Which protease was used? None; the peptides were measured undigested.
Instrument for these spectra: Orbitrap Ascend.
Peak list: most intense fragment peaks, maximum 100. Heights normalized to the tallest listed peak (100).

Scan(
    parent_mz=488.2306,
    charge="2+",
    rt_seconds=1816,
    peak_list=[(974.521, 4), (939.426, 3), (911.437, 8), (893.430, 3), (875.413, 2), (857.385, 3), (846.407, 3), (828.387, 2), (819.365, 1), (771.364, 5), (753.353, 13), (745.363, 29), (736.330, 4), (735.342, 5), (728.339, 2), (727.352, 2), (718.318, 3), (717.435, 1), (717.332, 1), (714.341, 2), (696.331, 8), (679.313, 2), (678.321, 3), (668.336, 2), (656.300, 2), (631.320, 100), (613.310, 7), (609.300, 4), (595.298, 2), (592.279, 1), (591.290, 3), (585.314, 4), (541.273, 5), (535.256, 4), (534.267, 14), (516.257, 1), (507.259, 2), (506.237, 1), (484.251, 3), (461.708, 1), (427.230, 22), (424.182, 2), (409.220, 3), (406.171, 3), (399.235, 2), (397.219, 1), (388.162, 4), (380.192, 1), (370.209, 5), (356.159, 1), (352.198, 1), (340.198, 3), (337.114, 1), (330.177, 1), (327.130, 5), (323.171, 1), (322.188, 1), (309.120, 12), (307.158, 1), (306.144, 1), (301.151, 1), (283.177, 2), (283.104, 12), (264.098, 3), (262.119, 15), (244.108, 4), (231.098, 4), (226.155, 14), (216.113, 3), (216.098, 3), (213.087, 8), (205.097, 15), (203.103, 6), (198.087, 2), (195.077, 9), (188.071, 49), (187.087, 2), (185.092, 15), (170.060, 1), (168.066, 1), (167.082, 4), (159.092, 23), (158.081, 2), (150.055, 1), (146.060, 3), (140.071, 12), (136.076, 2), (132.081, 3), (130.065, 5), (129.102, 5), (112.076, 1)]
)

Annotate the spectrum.
631.320: y6
745.363: y7
159.092: imm(W)
427.230: PKGSG internal
205.097: y1
262.119: y2
534.267: y5
226.155: PK internal
753.353: b8-H2O
696.331: b7-H2O
213.087: b2-H2O
613.310: y6-H2O
203.103: a2
771.364: b8
327.130: b3-H2O
370.209: PKGS internal
231.098: b2
388.162: y4-H2O
609.300: b6-H2O
244.108: y2-H2O
846.407: y8
340.198: NPK internal
406.171: y4
216.098: TN internal
728.339: y7-NH3
187.087: y1-H2O
714.341: b7
283.177: PKG internal
424.182: b4-H2O
198.087: TN-H2O internal
727.352: y7-H2O
330.177: KGSG internal
397.219: NPKG internal
516.257: y5-H2O
307.158: y6-H2O++

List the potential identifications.
1) ETNPKGSGW (0.99)

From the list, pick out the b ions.
b2, b7 and b8.

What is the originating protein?
Plakophilin-1 (PKP1, Q13835), residues 534 to 542.

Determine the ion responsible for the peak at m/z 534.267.
Peak at m/z 534.267, assigned y5: the last 5 residues (KGSGW), charge 1+.

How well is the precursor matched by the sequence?
The m/z calculates to 488.2302, so the error is +0.9 ppm.